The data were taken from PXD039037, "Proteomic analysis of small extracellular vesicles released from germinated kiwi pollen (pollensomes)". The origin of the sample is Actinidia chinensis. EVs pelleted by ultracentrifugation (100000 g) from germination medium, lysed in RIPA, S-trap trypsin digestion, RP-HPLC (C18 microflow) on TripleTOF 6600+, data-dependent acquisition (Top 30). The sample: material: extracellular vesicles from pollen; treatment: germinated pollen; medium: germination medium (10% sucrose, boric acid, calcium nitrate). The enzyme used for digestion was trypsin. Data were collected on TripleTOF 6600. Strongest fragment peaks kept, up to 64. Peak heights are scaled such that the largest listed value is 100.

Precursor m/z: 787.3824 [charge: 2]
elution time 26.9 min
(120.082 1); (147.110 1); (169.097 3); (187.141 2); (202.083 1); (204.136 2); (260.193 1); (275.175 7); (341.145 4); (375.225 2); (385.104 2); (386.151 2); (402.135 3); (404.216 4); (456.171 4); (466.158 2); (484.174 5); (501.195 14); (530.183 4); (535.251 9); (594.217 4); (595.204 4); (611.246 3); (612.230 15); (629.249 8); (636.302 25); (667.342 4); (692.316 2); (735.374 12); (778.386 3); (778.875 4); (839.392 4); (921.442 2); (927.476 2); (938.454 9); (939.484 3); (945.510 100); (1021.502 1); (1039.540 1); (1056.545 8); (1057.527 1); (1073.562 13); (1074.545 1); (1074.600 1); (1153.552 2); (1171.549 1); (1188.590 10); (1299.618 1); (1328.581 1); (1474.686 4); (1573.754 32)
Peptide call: VGDNDQPLVTMEAGK
Conf.: 0.99
Modified residues: none
Elemental formula: C65H108N18O25S
Theoretical neutral mass: 1572.7454 Da
Error: +3.1 ppm
Share of listed intensity explained: 83%
Bonds covered: 10 of 14
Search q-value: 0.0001
Source protein: L-ascorbate oxidase (CEY00_Acc15057, A0A2R6QTP5)
Taxon: Actinidia chinensis
Measured neutral mass: 1572.750 Da
Order taken from the database: G2-N4, P7-L8, G14-K15
Matched peaks: 204.136 [y(2)] | 275.175 [y(3)] | 341.145 [internal-DQP] | 404.216 [y(4)] | 484.174 [b(5)-NH3] | 501.195 [b(5)] | 535.251 [y(5)] | 611.246 [b(6)-H2O] | 612.230 [b(6)-NH3] | 629.249 [b(6)] | 636.302 [y(6)] | 735.374 [y(7)] | 778.386 [prec-H2O^2] | 778.875 [prec-NH3^2] | 839.392 [b(8)] | 921.442 [b(9)-NH3] | 938.454 [b(9)] | 945.510 [y(9)] | 1021.502 [b(10)-H2O] | 1056.545 [y(10)-NH3] | 1073.562 [y(10)] | 1171.549 [y(11)-NH3] | 1188.590 [y(11)] | 1474.686 [y(14)] | 1573.754 [prec]